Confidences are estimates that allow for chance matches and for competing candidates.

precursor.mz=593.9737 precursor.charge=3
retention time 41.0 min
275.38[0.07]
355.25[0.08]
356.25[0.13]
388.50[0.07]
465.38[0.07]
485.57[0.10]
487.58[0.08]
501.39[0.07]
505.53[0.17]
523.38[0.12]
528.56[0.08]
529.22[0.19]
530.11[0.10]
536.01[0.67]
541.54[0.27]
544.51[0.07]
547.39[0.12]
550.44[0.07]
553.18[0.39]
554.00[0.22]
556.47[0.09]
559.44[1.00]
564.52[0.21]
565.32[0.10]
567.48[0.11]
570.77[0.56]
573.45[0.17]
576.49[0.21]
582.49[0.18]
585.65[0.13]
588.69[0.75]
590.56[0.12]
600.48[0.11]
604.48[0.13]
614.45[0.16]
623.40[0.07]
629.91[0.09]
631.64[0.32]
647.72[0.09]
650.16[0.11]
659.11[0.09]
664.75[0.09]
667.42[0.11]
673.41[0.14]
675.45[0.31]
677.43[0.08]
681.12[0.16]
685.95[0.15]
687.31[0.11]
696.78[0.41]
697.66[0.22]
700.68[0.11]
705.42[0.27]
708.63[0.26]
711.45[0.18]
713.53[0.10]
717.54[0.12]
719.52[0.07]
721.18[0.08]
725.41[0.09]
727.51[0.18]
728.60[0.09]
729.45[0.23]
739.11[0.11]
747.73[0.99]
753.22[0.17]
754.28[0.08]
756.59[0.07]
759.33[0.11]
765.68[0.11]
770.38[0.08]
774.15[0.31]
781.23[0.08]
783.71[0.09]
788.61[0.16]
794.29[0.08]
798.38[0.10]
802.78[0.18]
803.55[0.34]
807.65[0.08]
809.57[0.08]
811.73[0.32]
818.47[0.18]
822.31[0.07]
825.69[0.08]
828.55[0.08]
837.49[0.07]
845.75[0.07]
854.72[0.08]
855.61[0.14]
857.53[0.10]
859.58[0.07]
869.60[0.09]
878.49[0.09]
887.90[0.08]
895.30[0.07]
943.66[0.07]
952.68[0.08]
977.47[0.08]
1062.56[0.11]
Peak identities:
553.18 b10++
570.77 y16+++
604.48 y6+
631.64 y12++
675.45 y7+
696.78 y13++
747.73 y14++
803.55 y8+
811.73 y15++
878.49 b8+
977.47 b9+
1062.56 y10+
Best hit: ASQTMAKC(cam)VKAVTEGAK (0.99)
Modified residues: carbamidomethylation on C8
Elemental formula: C73H130N22O25S2
Calculated mass: 1778.9019 Da
Precursor mass error: -1.5 ppm
Share of listed intensity explained: 24%
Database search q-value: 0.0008
Source protein: NADH-ubiquinone oxidoreductase 75 kDa subunit, mitochondrial (NDUFS1, A0ABM5EMY0)
Protein positions: 704-720
Species: Pogona vitticeps
Neutral mass: 1778.899 Da
Order not shown by the fragments: A6-K7, V12-K17

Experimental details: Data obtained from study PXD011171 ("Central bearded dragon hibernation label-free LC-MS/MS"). Species: Pogona vitticeps. Cleavage enzyme: trypsin. The mass spectrometer was Orbitrap Fusion Lumos. Fragment masses are of low resolution, good to about 0.5 m/z.